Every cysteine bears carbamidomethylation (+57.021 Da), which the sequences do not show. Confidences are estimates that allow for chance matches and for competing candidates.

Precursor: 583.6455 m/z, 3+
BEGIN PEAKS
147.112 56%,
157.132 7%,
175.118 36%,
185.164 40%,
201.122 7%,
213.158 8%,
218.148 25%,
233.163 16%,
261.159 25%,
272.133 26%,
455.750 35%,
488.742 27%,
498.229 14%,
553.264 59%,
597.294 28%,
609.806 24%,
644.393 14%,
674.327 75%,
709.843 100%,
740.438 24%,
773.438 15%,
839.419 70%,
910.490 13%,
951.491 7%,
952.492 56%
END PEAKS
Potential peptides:
  RDPEVLEHQ(deam)LEALAK [almost certain, 99%]
Mods: deamidation on Q9 | Formula: C76H125N21O26 | Calculated mass: 1747.9105 Da | Error: +2.4 ppm | Measured neutral mass: 1747.915 Da
Peak assignments:
BEGIN PEAKS
147.112 56% <y1>,
157.132 7% <unknown>,
175.118 36% <unknown>,
185.164 40% <internal VL-CO>,
201.122 7% <y2-NH3>,
213.158 8% <internal VL>,
218.148 25% <y2>,
233.163 16% <unknown>,
261.159 25% <unknown>,
272.133 26% <b2>,
455.750 35% <y8 2+>,
488.742 27% <b8 2+>,
498.229 14% <b4>,
553.264 59% <b9 2+>,
597.294 28% <b5>,
609.806 24% <b10 2+>,
644.393 14% <y6>,
674.327 75% <b11 2+>,
709.843 100% <b12 2+>,
740.438 24% <unknown>,
773.438 15% <y7>,
839.419 70% <b7>,
910.490 13% <y8>,
951.491 7% <unknown>,
952.492 56% <unknown>
END PEAKS

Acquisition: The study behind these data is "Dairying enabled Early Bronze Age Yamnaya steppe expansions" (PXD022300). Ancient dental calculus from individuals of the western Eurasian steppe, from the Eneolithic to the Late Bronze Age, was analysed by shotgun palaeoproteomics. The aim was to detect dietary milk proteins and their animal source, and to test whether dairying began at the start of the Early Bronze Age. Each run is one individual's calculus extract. For digestion, trypsin was used. Data were collected on Q Exactive HF.